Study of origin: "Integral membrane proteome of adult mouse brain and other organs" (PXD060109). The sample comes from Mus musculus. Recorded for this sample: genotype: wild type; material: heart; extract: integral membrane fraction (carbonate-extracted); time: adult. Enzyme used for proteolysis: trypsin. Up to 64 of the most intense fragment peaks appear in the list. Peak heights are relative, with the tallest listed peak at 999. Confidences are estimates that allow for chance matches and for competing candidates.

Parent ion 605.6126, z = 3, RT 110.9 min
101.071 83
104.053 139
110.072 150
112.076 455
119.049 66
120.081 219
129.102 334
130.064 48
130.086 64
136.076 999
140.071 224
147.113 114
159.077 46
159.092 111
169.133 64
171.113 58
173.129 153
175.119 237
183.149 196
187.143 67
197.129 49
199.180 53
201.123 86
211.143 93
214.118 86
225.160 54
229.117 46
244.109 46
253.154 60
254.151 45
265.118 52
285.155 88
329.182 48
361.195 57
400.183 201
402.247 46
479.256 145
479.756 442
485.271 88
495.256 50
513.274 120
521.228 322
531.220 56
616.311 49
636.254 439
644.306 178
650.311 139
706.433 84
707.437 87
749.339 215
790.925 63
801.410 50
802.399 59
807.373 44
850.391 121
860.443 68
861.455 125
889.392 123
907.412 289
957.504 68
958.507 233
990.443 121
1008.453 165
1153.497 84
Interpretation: [Formyl]-KGADIMYTGTLDC[Carbamidomethyl]WR
Confidence: leaning, 65%
Lower-ranked matches: K[Formyl]GADIMYTGTLDC[Carbamidomethyl]WR, doubtful, 20%
Measured neutral mass: 1813.816 Da
Fragment assignments for the leading candidate:
  136.076 imm Y
  636.254 y4
  129.102 a1
  521.228 y3
  907.412 y7
  175.119 y1
  749.339 y5
  400.183 b4
  644.306 b6
  1008.453 y8
  104.053 imm M
  889.392 y7-H2O
  850.391 y6
  990.443 y8-H2O
  159.092 imm W
  285.155 b3
  201.123 int DI-CO
  214.118 b2
  1153.497 y9-H2O
  361.195 y2
  265.118 int YT
  495.256 b5-H2O
  616.311 a6
  229.117 int DI
  159.077 int TG
  807.373 b7